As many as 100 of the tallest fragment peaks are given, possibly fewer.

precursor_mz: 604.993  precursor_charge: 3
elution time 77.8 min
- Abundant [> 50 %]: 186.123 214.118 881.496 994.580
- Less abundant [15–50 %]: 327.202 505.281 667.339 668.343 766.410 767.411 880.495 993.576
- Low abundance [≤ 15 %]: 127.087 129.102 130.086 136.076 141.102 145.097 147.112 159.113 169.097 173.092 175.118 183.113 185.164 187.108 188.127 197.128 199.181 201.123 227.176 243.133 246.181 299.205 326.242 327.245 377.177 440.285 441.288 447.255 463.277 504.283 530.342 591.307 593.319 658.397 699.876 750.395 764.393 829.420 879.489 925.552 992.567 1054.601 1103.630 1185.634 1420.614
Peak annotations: {"175.118": "y1", "530.342": "y4", "658.397": "y5", "925.552": "y8", "463.277": "y8(2+)", "1054.601": "y9", "1185.634": "y10", "593.319": "y10(2+)", "699.876": "y12(2+)", "764.393": "y13(2+)", "173.092": "b2", "145.097": "a2"}
Top candidate: TALENVMEGPIQVQKR
Probability: 0.90
Formula: C77H133N23O25S; Calculated monoisotopic mass: 1811.9564 Da; Source protein: Cystine ABC transporter (ATP-binding protein) (BATR1942_20470, A0ABM5M484); Protein positions: 97-112

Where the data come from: The origin of the sample is Bacillus atrophaeus ATCC 9372. The proteins underwent trypsin digestion. The instrument used was Q Exactive HF.